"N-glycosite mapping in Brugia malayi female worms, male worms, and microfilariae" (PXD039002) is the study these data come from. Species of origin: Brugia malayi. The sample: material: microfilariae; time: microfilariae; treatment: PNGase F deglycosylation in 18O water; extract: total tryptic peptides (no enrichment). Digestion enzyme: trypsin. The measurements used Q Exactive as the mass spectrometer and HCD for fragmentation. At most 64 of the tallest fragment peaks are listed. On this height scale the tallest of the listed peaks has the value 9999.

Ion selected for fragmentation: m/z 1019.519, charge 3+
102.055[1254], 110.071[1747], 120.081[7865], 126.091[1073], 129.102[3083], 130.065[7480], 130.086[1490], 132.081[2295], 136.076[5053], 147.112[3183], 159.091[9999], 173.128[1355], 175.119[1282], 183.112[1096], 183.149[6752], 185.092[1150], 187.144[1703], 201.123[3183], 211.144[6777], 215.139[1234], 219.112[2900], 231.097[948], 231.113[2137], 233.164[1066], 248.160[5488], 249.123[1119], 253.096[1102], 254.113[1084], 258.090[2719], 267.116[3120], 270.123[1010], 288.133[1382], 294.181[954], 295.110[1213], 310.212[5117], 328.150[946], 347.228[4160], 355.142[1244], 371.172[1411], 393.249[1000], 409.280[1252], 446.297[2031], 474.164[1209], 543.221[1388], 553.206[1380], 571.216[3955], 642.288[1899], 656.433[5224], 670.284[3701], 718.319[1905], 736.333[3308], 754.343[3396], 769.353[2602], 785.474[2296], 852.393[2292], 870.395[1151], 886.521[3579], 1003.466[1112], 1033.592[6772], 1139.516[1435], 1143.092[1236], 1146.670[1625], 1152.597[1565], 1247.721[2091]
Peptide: YMGSLTTPPC(cam)SEVVTWTIFTEPIVVTK
Match confidence: fairly high, 90%
Alternative assignments: none
Modified residues: carbamidomethylation on C10 | Theoretical neutral mass: 3055.5286 Da | Explained intensity: 74% | From protein: Carbonic anhydrase (Bma-cah-3, A0A0I9N4W9) | Residues: 184-210 | Organism: Brugia malayi | Stretches of unproven order: Y1-M2, G3-T7, P8-W16, P22-I23
Fragment annotation:
147.112	y1+
248.160	y2+
347.228	y3+
446.297	y4+
656.433	y6+
785.474	y7+
886.521	y8+
1033.592	y9+
1146.670	y10+
1247.721	y11+
295.110	b2+
754.343	b7+
129.102	y1-H2O+
130.086	y1-NH3+
215.139	y4-NH3++
1143.092	y20-H2O++
736.333	b7-H2O+
267.116	a2+
173.128	SL-CO internal
183.112	SL-H2O internal
183.149	PI-CO internal
201.123	SL internal
211.144	PI internal
231.097	TE internal
231.113	FT-H2O internal
249.123	FT internal
258.090	PC(cam) internal
270.123	TW-H2O internal
288.133	TW internal
310.212	PIV internal
328.150	TEP internal
355.142	PPC(cam) internal
409.280	PIVV internal
474.164	PC(cam)SE internal
571.216	PPC(cam)SE internal
670.284	PPC(cam)SEV internal
102.055	imm E
120.081	imm F
136.076	imm Y
159.091	imm W